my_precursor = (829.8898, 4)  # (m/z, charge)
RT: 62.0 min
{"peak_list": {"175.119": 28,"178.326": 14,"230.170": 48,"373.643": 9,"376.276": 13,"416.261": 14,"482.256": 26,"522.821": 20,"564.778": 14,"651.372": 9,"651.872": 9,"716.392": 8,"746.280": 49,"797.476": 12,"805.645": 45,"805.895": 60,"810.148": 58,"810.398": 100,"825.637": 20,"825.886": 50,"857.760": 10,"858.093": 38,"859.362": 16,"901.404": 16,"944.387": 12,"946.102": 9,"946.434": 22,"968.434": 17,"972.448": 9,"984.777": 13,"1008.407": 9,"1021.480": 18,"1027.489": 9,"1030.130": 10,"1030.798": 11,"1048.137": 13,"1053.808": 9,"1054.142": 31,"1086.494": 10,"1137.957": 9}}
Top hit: [TMT6plex]-HDC[Methylthio]DLLREQY[Phospho]EEEQEAK[TMT6plex]AELQR
P(correct): 90%
Theoretical neutral mass: 3315.5307 Da
Precursor mass error: -0.2 ppm
Explained intensity: 42%
Bonds covered: 9 of 21
Residues whose order the peaks leave open: H1-D2, C3-D4, E8-E13, Q14-E15, A16-E19, L20-Q21
Labelled peaks: [(175.119, "y1"), (230.170, "whole tag"), (373.643, "b4(2+)"), (416.261, "y3"), (482.256, "b2"), (522.821, "y7(2+)"), (564.778, "b7(2+)"), (651.372, "y9(2+)"), (651.872, "y9(2+) M+1"), (746.280, "b4"), (825.637, "prec-NH3(4+)"), (825.886, "prec-NH3(4+) M+1"), (857.760, "y18(3+)"), (859.362, "b5"), (972.448, "b6"), (1008.407, "b13(2+)"), (1021.480, "y14-H2O(2+)"), (1048.137, "b21(3+)"), (1086.494, "y15-NH3(2+)")]

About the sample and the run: The sample originates from Mus musculus. Experimental condition: strain: C57BL/6J; material: quadriceps muscle; extract: TiO2 phosphopeptide enrichment (acetyl-lysine flow-through); sex: female; mixed groups: young, aged, aged + Corylin, pooled reference. The enzyme used for digestion was trypsin. Acquisition instrument: Orbitrap Fusion Lumos.